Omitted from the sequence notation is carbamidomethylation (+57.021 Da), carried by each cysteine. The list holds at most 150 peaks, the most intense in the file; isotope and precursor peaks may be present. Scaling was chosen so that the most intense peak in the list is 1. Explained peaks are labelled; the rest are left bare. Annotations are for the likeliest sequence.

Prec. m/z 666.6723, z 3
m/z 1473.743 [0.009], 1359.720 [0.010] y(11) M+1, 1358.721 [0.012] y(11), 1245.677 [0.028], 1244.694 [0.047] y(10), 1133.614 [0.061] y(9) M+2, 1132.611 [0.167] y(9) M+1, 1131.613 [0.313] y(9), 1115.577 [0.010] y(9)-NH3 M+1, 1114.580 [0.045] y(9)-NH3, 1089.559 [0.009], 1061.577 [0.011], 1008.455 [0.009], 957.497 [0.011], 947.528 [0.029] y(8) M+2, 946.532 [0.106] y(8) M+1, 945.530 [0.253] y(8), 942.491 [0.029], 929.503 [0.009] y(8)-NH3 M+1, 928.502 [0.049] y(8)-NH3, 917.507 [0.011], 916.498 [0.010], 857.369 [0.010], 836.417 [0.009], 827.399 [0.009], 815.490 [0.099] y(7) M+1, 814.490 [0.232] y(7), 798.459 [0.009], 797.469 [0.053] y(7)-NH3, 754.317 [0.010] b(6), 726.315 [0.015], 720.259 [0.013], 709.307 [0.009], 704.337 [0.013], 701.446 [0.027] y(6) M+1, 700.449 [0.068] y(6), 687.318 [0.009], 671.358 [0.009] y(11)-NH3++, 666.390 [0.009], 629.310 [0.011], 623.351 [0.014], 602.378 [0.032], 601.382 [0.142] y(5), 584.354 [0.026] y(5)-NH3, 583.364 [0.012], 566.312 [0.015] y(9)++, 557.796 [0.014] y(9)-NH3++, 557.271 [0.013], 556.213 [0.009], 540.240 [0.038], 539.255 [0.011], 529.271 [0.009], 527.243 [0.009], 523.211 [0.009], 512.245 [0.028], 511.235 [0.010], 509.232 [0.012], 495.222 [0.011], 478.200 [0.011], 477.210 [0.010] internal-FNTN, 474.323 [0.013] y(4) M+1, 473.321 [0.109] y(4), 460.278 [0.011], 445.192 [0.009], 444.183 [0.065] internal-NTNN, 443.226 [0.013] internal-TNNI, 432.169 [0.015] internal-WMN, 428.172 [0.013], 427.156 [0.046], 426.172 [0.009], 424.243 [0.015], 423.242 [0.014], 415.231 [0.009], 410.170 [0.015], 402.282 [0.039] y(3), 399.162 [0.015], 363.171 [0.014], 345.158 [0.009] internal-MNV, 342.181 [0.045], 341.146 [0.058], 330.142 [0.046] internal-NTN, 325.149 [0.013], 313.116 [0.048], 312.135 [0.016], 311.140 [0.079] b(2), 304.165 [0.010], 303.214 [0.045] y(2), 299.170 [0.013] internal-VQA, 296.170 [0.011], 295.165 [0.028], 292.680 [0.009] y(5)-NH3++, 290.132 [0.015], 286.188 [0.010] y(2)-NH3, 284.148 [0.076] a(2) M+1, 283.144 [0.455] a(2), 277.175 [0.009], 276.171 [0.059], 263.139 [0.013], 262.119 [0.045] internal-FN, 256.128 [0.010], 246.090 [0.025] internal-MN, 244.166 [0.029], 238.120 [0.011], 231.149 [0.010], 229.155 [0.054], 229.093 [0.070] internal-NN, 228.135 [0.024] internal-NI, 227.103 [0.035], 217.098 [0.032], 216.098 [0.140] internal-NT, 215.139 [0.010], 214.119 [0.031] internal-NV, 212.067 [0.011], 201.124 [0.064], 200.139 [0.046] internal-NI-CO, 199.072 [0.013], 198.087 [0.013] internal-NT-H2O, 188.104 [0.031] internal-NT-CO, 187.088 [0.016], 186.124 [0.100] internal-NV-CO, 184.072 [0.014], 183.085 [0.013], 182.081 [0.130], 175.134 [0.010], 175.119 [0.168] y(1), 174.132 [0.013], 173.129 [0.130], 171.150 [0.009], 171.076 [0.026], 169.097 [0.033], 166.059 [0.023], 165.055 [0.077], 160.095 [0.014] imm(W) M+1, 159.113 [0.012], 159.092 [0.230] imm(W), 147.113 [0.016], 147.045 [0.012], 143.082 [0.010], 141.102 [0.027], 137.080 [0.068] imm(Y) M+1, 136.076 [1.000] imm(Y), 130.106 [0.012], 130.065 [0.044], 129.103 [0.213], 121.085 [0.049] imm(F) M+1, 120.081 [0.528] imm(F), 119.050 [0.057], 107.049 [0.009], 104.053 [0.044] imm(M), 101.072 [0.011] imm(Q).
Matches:
1) YFNTNNIWMNVQAVKR: confident, 99%
Modified residues: none | Error: +0.5 ppm | Explained intensity: 72% | Bond coverage: 12 of 15 | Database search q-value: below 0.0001 | From protein: UTP--glucose-1-phosphate uridylyltransferase (NCU02797, Q7SEL5) | Protein positions: 334-349

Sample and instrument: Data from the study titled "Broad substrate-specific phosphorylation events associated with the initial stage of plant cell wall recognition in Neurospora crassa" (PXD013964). The sample was sourced from Neurospora crassa. Experimental condition: strain: FGSC 2489; genotype: wild type; medium: Vogel's salts, pre-grown on 2% sucrose; treatment: D-galacturonic acid + L-rhamnose; dose: 1 mM each; time: 2 minute. The digestion used trypsin. The instrument used was Q Exactive.